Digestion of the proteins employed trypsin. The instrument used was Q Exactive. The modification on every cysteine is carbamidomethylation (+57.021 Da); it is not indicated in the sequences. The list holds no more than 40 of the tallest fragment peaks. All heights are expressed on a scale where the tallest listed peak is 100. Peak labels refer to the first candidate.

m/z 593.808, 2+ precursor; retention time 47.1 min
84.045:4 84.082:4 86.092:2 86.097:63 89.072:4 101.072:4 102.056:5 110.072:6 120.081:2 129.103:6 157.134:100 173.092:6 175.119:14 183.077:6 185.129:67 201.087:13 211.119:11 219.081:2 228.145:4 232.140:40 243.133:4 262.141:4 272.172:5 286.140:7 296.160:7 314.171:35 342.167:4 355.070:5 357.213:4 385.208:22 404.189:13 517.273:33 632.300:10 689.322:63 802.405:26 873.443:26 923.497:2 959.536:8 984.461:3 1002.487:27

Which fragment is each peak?
175.119,y1 +R
232.140,y2 +G
404.189,y4 +GD
517.273,y5 +I
632.300,y6 +D
689.322,y7 +G
802.405,y8 +L
873.443,y9 +A
1002.487,y10 +E
185.129,b2 +AI
314.171,b3 +E
385.208,b4 +A
296.160,b3-H2O
157.134,a2
357.213,a4
173.092,int. EA-CO
183.077,int. EA-H2O
201.087,int. EA
243.133,int. IE
286.140,int. LGD
84.045,imm(E-H2O)
86.097,imm(L/I)
102.056,imm(E)

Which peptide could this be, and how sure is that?
AIEALGDIGDGR (99%)

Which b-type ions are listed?
b2, b3 and b4.

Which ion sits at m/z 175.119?
m/z 175.119 is y1: the last residue (R), charge 1+.

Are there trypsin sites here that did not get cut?
None.